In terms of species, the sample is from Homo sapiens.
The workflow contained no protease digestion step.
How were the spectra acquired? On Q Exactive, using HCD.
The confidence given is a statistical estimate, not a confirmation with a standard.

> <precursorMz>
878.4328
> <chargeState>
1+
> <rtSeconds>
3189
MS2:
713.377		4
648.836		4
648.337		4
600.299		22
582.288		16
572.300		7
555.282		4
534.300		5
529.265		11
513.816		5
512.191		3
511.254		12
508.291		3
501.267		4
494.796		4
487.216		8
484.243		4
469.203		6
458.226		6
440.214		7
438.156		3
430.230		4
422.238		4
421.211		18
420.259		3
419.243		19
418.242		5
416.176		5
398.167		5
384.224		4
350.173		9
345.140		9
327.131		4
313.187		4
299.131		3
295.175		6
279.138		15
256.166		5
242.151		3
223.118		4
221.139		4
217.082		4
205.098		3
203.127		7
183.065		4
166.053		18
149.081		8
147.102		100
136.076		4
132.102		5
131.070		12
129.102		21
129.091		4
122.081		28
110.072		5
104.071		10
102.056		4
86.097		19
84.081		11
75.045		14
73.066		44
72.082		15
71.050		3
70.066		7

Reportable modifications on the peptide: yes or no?
Yes, record oxidation on M9.

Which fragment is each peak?
  86.10 immonium L/I
  102.06 immonium E
  166.05 y1
  217.08 b2
  242.15 int. GAI
  256.17 int. AIA
  279.14 y2
  313.19 int. GAIA
  327.13 b4-H2O
  345.14 b4
  350.17 y3
  421.21 y4
  430.23 a5
  440.21 b5-H2O
  458.23 b5
  501.27 a6
  511.25 b6-H2O
  529.27 b6
  534.30 y5
  572.30 a7
  582.29 b7-H2O
  600.30 b7
  713.38 b8

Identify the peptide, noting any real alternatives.
1. SEGAIAAIM(ox)	confident, 99%

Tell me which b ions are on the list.
b2, b4, b5, b6, b7 and b8.

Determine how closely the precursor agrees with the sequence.
Expected m/z 878.4288; deviation +4.6 ppm.

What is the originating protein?
Replication protein A 70 kDa DNA-binding subunit (RPA1, P27694), residues 6 to 14.

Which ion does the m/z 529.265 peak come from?
The ion observed at m/z 529.265 is b6. It represents the first 6 residues (SEGAIA), charge 1+.